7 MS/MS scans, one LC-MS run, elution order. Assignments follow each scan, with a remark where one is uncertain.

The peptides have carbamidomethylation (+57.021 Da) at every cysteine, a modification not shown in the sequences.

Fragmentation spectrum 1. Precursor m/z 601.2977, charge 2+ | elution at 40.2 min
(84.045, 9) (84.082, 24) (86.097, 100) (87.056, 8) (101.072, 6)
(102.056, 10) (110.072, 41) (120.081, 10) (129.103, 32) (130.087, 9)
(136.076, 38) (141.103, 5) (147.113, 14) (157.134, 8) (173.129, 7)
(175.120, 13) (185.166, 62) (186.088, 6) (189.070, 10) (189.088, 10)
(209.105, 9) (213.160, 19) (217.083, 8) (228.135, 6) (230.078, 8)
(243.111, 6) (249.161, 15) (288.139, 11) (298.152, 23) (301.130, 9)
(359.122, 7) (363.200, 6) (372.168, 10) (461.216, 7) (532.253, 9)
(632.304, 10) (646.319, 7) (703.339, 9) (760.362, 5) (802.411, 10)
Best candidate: VLNDEVAYHAA - 85%
Modified residues: none; Mass error: +2.8 ppm; Backbone bonds with an ion: 5 of 10; Species: Kuenenia stuttgartiensis; Order not shown by the fragments: V1-L2, N3-D4, E5-V6, H9-A11
What each peak is: 298.152 y3 +HAA, 461.216 y4 +Y, 532.253 y5 +A, 760.362 y7 +EV, 213.160 b2 +VL, 185.166 a2, 209.105 HA internal, 228.135 LN internal, 230.078 ND internal, 301.130 YH internal, 359.122 NDE internal, 372.168 AYH internal, 84.045 imm E-18, 86.097 imm L/I, 87.056 imm N, 102.056 imm E, 110.072 imm H, 136.076 imm Y

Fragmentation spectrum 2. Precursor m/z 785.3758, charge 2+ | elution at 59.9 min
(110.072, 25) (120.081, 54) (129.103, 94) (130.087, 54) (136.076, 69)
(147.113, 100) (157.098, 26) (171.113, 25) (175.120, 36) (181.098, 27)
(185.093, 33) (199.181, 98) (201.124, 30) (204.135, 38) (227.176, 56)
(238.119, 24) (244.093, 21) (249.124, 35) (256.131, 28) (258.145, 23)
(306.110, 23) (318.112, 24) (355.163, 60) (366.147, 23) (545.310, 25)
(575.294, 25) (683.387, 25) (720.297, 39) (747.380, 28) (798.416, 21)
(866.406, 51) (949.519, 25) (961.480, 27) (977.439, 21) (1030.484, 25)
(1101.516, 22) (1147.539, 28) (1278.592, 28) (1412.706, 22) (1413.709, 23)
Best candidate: IIMGEYDTAGVM[+15.9949]PR as its M+1 isotope - 35%
What each peak is: 175.120 y1 +R, 575.294 y5, 747.380 y7 +TA, 227.176 b2 +II, 683.387 y7-64, 798.416 y8-64, 961.480 y9-64, 1147.539 y11-64, 199.181 a2, 318.112 MGE internal, 136.076 imm Y

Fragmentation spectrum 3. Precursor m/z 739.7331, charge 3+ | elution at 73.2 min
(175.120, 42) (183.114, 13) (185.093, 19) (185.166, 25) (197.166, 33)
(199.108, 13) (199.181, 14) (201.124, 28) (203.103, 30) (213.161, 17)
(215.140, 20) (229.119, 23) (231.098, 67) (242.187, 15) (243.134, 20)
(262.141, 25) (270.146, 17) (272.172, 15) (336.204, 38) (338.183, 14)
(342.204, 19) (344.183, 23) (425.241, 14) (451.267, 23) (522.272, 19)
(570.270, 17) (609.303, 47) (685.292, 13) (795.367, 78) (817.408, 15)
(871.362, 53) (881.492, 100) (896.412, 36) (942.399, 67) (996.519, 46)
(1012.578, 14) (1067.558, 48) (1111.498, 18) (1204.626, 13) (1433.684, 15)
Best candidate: KIEVLTVDNHADGPYIYLR as its M+1 isotope - 98%
Modified residues: none; Backbone bonds with an ion: 9 of 18; Species: Kuenenia stuttgartiensis; Order not shown by the fragments: K1-I2, E3-L5, T6-V7, D8-N9, G13-I16, Y17-L18
What each peak is: 175.120 y1 +R, 451.267 y3 +YL, 881.492 y7, 996.519 y8 +D, 1067.558 y9 +A, 1204.626 y10 +H, 1433.684 y12 +DN, 817.408 y14(2+) +TV, 242.187 b2 +KI, 1012.578 b9, 342.204 IEV internal

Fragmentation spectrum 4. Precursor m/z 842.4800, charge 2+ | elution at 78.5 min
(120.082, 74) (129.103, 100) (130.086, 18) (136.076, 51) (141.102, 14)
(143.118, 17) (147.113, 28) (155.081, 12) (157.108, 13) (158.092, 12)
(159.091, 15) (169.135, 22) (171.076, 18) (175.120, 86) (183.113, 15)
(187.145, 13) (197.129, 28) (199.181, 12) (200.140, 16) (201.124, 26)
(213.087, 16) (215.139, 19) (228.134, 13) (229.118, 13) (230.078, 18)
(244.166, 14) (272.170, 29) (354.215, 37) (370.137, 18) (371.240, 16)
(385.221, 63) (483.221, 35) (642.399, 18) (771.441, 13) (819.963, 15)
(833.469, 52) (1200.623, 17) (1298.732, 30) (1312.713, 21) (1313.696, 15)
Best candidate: RLDTLLAEETGLPVR as its M+1 isotope - 85%
Modified residues: none; Backbone bonds with an ion: 5 of 14; Species: Kuenenia stuttgartiensis; Order not shown by the fragments: R1-D3, T4-E8, T10-L12, P13-V14
What each peak is: 175.120 y1 +R, 371.240 y3 +PV, 642.399 y6 +TGL, 771.441 y7 +E, 1298.732 y12, 385.221 b3 +RLD, 1312.713 b12, 157.108 y1-18, 158.092 y1-17, 354.215 y3-17, 833.469 precursor-17(2+)

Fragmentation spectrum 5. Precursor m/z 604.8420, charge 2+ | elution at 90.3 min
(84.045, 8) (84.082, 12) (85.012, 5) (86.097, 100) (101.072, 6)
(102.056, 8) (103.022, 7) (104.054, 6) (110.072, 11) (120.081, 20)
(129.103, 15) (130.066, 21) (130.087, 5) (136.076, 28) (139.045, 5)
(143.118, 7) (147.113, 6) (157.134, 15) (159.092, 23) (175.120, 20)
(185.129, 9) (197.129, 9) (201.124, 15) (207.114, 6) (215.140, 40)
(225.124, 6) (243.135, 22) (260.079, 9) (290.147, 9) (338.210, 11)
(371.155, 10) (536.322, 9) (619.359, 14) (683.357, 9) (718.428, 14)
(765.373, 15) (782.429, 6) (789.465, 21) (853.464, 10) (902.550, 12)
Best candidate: no reliable match

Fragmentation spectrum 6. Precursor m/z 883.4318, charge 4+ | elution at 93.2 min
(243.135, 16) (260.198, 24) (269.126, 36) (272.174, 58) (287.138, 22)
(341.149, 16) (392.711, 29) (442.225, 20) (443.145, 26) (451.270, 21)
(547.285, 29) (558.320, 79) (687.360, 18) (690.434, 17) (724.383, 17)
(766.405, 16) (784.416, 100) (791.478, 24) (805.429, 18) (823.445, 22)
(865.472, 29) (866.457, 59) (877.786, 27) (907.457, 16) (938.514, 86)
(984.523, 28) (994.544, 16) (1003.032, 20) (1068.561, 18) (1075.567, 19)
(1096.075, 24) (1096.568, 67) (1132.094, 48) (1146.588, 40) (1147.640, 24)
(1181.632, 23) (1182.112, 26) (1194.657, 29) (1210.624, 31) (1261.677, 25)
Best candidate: ASQYSSPDDDTVAGGGVAFRPFIDTHASLDYIR as its M+2 isotope - 60%
What each peak is: 451.270 y3 +YIR, 766.405 y6 +SLD, 1075.567 y9 +THA, 1096.568 y20(2+), 1132.094 y21(2+) +A, 1181.632 y22(2+) +V, 287.138 b3 +ASQ, 269.126 b3-18, 443.145 PDDD internal

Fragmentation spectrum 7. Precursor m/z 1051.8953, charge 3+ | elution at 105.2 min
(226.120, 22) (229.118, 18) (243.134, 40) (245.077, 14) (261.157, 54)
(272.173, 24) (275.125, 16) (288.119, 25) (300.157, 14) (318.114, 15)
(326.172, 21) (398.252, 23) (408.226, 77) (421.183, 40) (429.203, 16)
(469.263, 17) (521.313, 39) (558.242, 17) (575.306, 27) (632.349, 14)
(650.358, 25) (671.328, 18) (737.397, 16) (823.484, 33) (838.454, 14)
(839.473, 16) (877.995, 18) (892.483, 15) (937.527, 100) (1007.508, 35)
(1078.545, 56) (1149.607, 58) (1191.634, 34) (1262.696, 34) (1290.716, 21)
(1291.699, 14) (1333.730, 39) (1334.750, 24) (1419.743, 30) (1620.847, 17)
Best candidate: VAARPAGTVNPDLATGEIEVLADELEIFNK as its M+1 isotope - 99%
Modified residues: none; Backbone bonds with an ion: 17 of 29; Species: Kuenenia stuttgartiensis; Order not shown by the fragments: V1-R4, P5-V9, P11-D12, T15-E17, E24-L25, N29-K30
What each peak is: 261.157 y2 +NK, 408.226 y3 +F, 521.313 y4 +I, 650.358 y5 +E, 892.483 y7 +EL, 1007.508 y8 +D, 1078.545 y9 +A, 1191.634 y10 +L, 1290.716 y11 +V, 1419.743 y12 +E, 398.252 b4, 823.484 b9, 937.527 b10 +N, 469.263 b10(2+), 1149.607 b12 +PD, 575.306 b12(2+), 1262.696 b13 +L, 1333.730 b14 +A, 1620.847 b17 +TGE, 632.349 y5-18, 737.397 b16-18(2+), 226.120 PAG internal, 229.118 DL internal, 243.134 EI internal, 245.077 DE internal, 288.119 TGE internal, 300.157 DLA internal, 326.172 PDL internal, 429.203 GEIE internal

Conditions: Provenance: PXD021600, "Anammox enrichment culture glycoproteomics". The study's record names Candidatus Kuenenia stuttgartensis and Candidatus Brocadia sapporoensis. Bead-beating lysis, TCA precipitation, reduction/alkylation, trypsin digestion, HLB desalting, optional ZIC glycopeptide enrichment or in-gel digestion; nanoLC C18 on Q Exactive Plus, DDA top10 (MS2 17K or 140K resolution). Sample details: material: enrichment culture biomass. The protease here was trypsin. Note that fragmentation was by HCD.